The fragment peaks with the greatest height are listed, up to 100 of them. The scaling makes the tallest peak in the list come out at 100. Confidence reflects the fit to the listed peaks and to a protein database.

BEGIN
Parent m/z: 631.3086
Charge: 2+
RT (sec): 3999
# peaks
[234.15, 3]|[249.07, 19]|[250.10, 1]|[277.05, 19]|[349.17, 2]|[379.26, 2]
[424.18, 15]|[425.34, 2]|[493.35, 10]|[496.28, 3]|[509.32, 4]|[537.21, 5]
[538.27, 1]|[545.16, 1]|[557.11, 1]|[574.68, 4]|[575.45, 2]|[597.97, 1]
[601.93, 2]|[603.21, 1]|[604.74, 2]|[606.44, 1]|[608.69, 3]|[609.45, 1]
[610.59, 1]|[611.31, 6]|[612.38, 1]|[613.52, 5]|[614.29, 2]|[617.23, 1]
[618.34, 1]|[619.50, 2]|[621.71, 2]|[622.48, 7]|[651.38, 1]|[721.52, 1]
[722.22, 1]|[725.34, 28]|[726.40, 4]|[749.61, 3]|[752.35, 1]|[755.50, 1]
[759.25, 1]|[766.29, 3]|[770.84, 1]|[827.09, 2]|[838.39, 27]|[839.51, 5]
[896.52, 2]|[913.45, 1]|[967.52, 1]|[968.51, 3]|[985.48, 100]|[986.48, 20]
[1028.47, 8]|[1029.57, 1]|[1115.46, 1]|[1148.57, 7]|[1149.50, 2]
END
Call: IYFLNDFDSK
Probability correct: 0.99
PTMs: none
Molecular formula: C60H84N12O18
Share of listed intensity explained: 86%
Bonds covered: 8 of 9
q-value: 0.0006
Precursor neutral mass: 1260.603 Da
Assigned peaks: 234.15 [y2], 349.17 [y3], 496.28 [y4], 611.31 [y5], 725.34 [y6], 838.39 [y7], 985.48 [y8], 493.35 [y8^2+], 1148.57 [y9], 574.68 [y9^2+], 277.05 [b2], 424.18 [b3], 537.21 [b4], 651.38 [b5], 766.29 [b6], 913.45 [b7], 1028.47 [b8], 968.51 [y8-NH3], 249.07 [a2], 509.32 [a4], 622.48 [prec-H2O^2+], 425.34 [b3 isotope], 538.27 [b4 isotope], 612.38 [y5 isotope], 726.40 [y6 isotope], 839.51 [y7 isotope], 986.48 [y8 isotope], 1029.57 [b8 isotope], 1149.50 [y9 isotope]

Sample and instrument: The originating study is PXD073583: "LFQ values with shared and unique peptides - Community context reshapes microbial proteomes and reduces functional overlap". The sample: medium: YCFA medium. The peptides result from digestion with trypsin. Fragmentation by CID. Fragments were measured at unit resolution, so match them within 0.5 m/z.